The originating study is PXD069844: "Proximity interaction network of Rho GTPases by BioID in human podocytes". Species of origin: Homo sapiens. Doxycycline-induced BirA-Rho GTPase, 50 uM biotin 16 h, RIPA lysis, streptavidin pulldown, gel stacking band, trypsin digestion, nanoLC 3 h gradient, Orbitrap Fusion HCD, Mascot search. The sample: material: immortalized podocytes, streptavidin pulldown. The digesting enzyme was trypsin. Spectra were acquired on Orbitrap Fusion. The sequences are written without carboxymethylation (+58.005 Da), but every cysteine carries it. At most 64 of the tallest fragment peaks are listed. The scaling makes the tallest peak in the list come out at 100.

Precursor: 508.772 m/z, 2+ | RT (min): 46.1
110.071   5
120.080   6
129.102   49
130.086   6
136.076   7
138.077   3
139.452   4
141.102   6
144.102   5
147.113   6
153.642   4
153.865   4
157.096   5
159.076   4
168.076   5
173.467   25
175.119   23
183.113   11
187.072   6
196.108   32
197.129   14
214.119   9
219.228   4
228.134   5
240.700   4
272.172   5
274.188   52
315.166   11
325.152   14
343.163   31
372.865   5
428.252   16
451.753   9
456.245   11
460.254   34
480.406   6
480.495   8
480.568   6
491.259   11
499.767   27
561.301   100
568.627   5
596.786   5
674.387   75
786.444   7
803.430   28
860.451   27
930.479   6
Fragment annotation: {"561.301": "y4", "674.387": "y5", "343.163": "b3", "499.767": "precursor-H2O++", "175.119": "y1", "428.252": "a4", "325.152": "b3-H2O", "315.166": "a3", "456.245": "b4", "228.134": "b2"}
First choice: INDLEKER
Confidence in the match: more likely than not, 80%